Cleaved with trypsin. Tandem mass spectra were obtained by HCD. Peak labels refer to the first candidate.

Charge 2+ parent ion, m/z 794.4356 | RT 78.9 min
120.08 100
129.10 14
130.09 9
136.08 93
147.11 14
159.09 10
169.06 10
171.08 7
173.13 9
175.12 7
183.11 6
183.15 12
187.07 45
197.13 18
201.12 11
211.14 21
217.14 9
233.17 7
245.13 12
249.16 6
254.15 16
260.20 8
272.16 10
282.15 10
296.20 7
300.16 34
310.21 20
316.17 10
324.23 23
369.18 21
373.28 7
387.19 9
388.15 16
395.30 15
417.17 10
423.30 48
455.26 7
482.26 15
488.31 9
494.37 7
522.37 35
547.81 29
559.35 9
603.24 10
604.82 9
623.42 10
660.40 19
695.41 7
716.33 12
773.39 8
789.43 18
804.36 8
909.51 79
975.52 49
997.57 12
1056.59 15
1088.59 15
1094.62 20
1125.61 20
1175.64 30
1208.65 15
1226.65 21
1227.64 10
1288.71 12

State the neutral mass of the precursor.
The expression (m/z − 1.00728) × 2 evaluates to 1586.857 Da.

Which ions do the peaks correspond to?
y1: 147.11
y2: 260.20
y3: 373.28
y4: 488.31
y5: 559.35
y6: 660.40
y7: 789.43
y8: 975.52
y9: 1088.59
y10: 1175.64
y11: 1288.71
b2: 187.07
b3: 300.16
y1-18: 129.10
y1-17: 130.09
b2-18: 169.06
b3-18: 282.15
b5-18: 482.26
a3: 272.16
imm W: 159.09

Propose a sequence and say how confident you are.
{"EGILSIWETADIIK": "confident, 99%"}

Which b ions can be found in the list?
b2 and b3.

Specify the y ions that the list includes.
y1, y2, y3, y4, y5, y6, y7, y8, y9, y10 and y11.